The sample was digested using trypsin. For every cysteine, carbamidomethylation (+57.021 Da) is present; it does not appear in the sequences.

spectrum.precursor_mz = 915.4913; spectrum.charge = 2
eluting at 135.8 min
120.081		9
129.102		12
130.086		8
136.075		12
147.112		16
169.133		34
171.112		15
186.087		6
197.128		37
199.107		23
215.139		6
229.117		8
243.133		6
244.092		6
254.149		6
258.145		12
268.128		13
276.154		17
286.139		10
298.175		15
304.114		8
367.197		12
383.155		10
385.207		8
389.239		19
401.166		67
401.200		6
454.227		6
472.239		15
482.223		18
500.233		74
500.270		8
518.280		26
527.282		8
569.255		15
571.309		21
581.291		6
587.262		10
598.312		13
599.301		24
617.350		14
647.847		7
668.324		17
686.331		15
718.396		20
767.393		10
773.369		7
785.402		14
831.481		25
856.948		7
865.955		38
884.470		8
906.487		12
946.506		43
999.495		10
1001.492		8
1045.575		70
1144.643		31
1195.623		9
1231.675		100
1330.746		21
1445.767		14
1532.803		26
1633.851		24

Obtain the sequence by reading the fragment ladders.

With a charge of 2+, the precursor at m/z 915.4913 amounts to 1828.968 Da as a neutral molecule.

Reading from the C-terminal end, the y series starts at water plus a proton (19.018):
y1 147.112: +128.094 = K
y2 276.154: +129.042 = E
y3 389.239: +113.085 = L/I
y4 518.280: +129.041 = E
y5 617.350: +99.070 = V
y6 718.396: +101.046 = T
y7 831.481: +113.085 = L/I
y8 946.506: +115.025 = D
y9 1045.575: +99.069 = V
y10 1144.643: +99.068 = V
y11 1231.675: +87.032 = S
y12 1330.746: +99.071 = V
y13 1445.767: +115.021 = D
y14 1532.803: +87.036 = S
y15 1633.851: +101.048 = T
Beyond the last y ion, up to the whole peptide (MH+): 196.12 = perhaps P + V (order unknown)

From the N-terminus, the b series, with one proton (1.007) as its origin:
b2 197.128: +196.121 = perhaps P + V (order unknown)
b3 298.175: +101.047 = T
b4 385.207: +87.032 = S
b5 500.233: +115.026 = D
b6 599.301: +99.068 = V
b7 686.331: +87.030 = S
b8 785.402: +99.071 = V
b9 884.470: +99.068 = V
b10 999.495: +115.025 = D

Reading, N- to C-terminus: [gap 196.121]TSDVSVVDLTVELEK (unresolved stretches are given as masses). Each L may be isoleucine.

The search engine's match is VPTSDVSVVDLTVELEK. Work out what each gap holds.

- VP: calculated 196.121, observed 196.121
Total: 1828.967 Da calculated, 1828.968 Da from the precursor.

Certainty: confident
Interpreted peaks:
147.11 y1+
276.15 y2+
389.24 y3+
518.28 y4+
617.35 y5+
718.40 y6+
831.48 y7+
946.51 y8+
1045.58 y9+
1144.64 y10+
1231.68 y11+
1330.75 y12+
1445.77 y13+
1532.80 y14+
1633.85 y15+
865.96 y16++
197.13 b2+
298.18 b3+
385.21 b4+
500.23 b5+
599.30 b6+
686.33 b7+
785.40 b8+
884.47 b9+
999.50 b10+
129.10 y1-H2O+
130.09 y1-NH3+
258.15 y2-H2O+
500.27 y4-H2O+
856.95 y16-H2O++
367.20 b4-H2O+
482.22 b5-H2O+
581.29 b6-H2O+
668.32 b7-H2O+
767.39 b8-H2O+
1195.62 b12-H2O+
169.13 a2+
472.24 a5+
571.31 a6+
906.49 precursor-H2O++
171.11 internal PT-CO
199.11 internal PT
215.14 internal LT
229.12 internal DL
243.13 internal EL
268.13 internal PTS-H2O
286.14 internal PTS
304.11 internal TSD
401.17 internal PTSD
401.20 internal DVSV
587.26 internal PTSDVS